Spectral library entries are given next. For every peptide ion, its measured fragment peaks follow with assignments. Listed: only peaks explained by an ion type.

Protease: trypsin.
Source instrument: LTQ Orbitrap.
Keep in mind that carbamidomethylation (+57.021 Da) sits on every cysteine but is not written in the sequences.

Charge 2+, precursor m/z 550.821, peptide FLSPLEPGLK
120.080, 46 = imm(F)
147.112, 7 = y1
233.164, 79 = a2
261.160, 31 = b2
377.228, 30 = y7²⁺
414.271, 100 = y4
525.306, 13 = y5-H2O
543.313, 19 = y5
753.451, 32 = y7
840.479, 64 = y8
Probability: 99%

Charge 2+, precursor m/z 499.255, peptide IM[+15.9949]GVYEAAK
129.102, 19 = y1-H2O
130.086, 10 = y1-NH3
136.076, 16 = imm(Y)
147.113, 20 = y1
197.129, 18 = b2-CH4SO
200.140, 5 = y2-H2O
205.065, 7 = int. M[+15.9949]G
218.149, 25 = y2
254.147, 4 = b3-CH4SO
261.126, 14 = b2
289.188, 26 = y3
293.114, 14 = int. YE
304.131, 11 = int. M[+15.9949]GV
318.145, 9 = b3
320.162, 5 = int. GVY
353.218, 10 = b4-CH4SO
364.149, 18 = int. YEA
389.222, 6 = a4
400.220, 6 = y4-H2O
410.715, 23 = y8-CH4SO²⁺
417.219, 3 = b4
418.229, 18 = y4
435.190, 6 = int. YEAA
442.719, 4 = y8²⁺
467.258, 15 = prec-CH4SO²⁺
563.287, 5 = y5-H2O
581.292, 47 = y5
680.355, 11 = y6
737.382, 100 = y7
820.420, 40 = y8-CH4SO
884.413, 36 = y8
Probability: 99%

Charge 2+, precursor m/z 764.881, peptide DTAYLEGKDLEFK
120.079, 16 = imm(F)
129.102, 26 = y1-H2O
136.075, 37 = imm(Y)
147.112, 19 = y1
189.087, 19 = a2
199.071, 49 = b2-H2O
217.081, 16 = b2
270.106, 100 = b3-H2O
288.119, 57 = b3
294.182, 56 = y2
405.206, 21 = y3-H2O
451.186, 25 = b4
539.794, 23 = y9²⁺
836.455, 56 = y7
965.497, 61 = y8
1078.591, 57 = y9
1241.655, 18 = y10
Probability: 99%

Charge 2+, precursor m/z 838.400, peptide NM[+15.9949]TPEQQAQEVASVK
129.102, 17 = y1-H2O
147.113, 25 = y1
198.087, 18 = b2-CH4SO
246.184, 18 = y2
262.085, 100 = b2
355.164, 19 = int. PEQ
363.136, 25 = b3
404.254, 27 = y4
535.773, 20 = y10-NH3²⁺
632.365, 24 = y6
657.328, 29 = y12²⁺
1216.607, 24 = y11
1313.683, 97 = y12
Probability: 99%